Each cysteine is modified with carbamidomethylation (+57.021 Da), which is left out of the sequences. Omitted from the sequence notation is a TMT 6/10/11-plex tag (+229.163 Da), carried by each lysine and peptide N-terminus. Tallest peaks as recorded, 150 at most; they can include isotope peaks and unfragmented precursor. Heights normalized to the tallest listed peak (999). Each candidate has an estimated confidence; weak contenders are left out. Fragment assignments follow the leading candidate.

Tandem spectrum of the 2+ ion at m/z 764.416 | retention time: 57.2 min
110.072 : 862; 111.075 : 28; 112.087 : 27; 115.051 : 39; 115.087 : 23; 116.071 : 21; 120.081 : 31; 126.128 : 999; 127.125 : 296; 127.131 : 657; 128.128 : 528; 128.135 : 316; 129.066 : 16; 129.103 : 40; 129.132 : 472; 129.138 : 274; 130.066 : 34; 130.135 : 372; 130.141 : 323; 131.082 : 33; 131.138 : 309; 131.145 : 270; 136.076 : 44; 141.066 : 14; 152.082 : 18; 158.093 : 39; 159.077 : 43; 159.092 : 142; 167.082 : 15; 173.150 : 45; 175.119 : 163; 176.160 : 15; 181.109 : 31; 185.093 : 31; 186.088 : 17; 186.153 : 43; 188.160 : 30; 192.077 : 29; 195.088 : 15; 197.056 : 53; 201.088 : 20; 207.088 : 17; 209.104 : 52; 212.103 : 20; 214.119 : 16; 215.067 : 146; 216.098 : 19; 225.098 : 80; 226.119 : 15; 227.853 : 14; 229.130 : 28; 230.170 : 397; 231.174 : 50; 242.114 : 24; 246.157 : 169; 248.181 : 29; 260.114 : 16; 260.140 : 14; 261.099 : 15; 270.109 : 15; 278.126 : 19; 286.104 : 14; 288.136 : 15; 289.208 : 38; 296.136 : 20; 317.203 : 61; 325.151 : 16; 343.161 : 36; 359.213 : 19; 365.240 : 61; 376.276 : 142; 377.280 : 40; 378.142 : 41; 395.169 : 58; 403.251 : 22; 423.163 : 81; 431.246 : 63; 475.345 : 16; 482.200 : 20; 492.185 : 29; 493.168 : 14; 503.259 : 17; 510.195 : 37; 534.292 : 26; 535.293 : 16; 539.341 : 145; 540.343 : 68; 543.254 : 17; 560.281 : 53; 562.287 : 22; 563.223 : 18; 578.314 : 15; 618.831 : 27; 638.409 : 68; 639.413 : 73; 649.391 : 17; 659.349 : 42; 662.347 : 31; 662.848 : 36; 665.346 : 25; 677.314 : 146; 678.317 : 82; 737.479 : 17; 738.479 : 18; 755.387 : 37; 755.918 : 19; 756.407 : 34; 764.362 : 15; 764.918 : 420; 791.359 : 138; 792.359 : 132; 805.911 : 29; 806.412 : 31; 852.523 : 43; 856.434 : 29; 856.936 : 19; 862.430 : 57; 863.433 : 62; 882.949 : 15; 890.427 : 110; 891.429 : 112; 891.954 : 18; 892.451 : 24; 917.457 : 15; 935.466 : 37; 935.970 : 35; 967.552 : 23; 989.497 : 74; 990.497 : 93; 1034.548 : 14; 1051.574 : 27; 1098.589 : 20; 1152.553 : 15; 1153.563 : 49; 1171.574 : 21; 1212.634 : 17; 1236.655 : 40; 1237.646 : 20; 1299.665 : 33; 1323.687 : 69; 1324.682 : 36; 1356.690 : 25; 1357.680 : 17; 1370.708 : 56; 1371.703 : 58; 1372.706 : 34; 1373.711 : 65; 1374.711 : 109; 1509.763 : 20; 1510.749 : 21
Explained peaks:
y1: 376.276
y2: 539.341
y3: 638.409
y4: 737.479
b1: 317.203
b2: 431.246
b3: 562.287
b4: 677.314
b5: 791.359
b6: 890.427
b7: 989.497
b8: 1152.553
a1: 289.208
a2: 403.251
a3: 534.292
a6: 862.430
Imm-Y: 136.076
intact tag: 230.170
reporter ion: 126.128
reporter ion: 127.125
reporter ion: 127.131
reporter ion: 128.128
reporter ion: 128.135
reporter ion: 129.132
reporter ion: 129.138
reporter ion: 130.135
reporter ion: 130.141
reporter ion: 131.138
reporter ion: 131.145
intact tag iso1: 231.174
y1 iso1: 377.280
a3 iso1: 535.293
y2 iso1: 540.343
b4 iso1: 678.317
b5 iso1: 792.359
a6 iso1: 863.433
b6 iso1: 891.429
Best hit: SNMDNVVYK
How sure: 99%
Competing matches: nothing close
PTMs: only the fixed ones; Monoisotopic mass: 1526.8169 Da; Intensity explained: 57%; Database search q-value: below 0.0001; Protein: Nuclear pore membrane glycoprotein 210 (Gp210, A1Z6H7); Organism: Drosophila melanogaster; Measured neutral mass: 1526.817 Da

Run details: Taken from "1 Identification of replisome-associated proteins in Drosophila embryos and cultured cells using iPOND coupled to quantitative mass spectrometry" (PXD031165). The sample was prepared from Drosophila melanogaster. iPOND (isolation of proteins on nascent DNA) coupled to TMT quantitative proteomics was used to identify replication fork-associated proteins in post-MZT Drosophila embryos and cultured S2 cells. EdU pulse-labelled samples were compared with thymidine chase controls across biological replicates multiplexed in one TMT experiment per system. Recorded for this sample: extract: iPOND streptavidin pull-down of EdU-labelled nascent chromatin; multiplexed conditions: EdU pulse and thymidine chase replicates. Digest: trypsin. Note that fragmentation was by HCD.